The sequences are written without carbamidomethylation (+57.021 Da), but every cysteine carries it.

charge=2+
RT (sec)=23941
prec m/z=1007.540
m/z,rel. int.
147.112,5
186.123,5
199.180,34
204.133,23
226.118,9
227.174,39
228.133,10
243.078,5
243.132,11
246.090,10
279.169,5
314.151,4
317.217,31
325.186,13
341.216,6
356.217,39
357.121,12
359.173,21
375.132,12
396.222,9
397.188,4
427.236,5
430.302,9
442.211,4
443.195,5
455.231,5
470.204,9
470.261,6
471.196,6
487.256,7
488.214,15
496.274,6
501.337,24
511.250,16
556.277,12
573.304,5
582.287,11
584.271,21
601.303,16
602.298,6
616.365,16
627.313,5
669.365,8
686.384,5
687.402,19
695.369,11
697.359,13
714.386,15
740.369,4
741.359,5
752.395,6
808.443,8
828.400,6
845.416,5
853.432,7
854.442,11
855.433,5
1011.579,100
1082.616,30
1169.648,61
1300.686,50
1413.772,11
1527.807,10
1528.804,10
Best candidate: LLEMNLMSAPQVADAILGK
Confidence in the match: 99%
Mods: none; Chemical formula: C88H152N22O27S2; Monoisotopic mass: 2013.0639 Da; Cleavages seen: 15 of 18; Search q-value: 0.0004; Source protein: Clathrin heavy chain (TRIADDRAFT_51044, B3SAN9); Location: 586-604
Explained peaks:
- 147.11: y1
- 186.12: y2-H2O
- 199.18: a2
- 204.13: y2
- 226.12: int(PQ)
- 227.17: b2
- 228.13: int(NL)
- 243.13: int(LE)
- 246.09: int(MN)
- 317.22: y3
- 325.19: int(PQV)
- 356.22: b3
- 357.12: int(EMN-H2O)
- 359.17: int(MNL)
- 375.13: int(EMN)
- 396.22: int(APQV)
- 430.30: y4
- 487.26: b4
- 488.21: int(LEMN)
- 501.34: y5
- 511.25: int(PQVAD)
- 573.30: a5
- 582.29: int(PQVADA)
- 584.27: b5-NH3
- 601.30: b5
- 616.37: y6
- 686.38: a6
- 687.40: y7
- 697.36: b6-NH3
- 714.39: b6
- 828.40: b7-NH3
- 845.42: b7
- 1011.58: y10
- 1082.62: y11
- 1169.65: y12
- 1300.69: y13
- 1413.77: y14
- 1527.81: y15
- 1528.80: y15 isotope

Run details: organism=Trichoplax sp. H2. Sample details: material: whole animals. The proteins underwent trypsin digestion. Acquisition details: instrument Q Exactive, fragmentation HCD.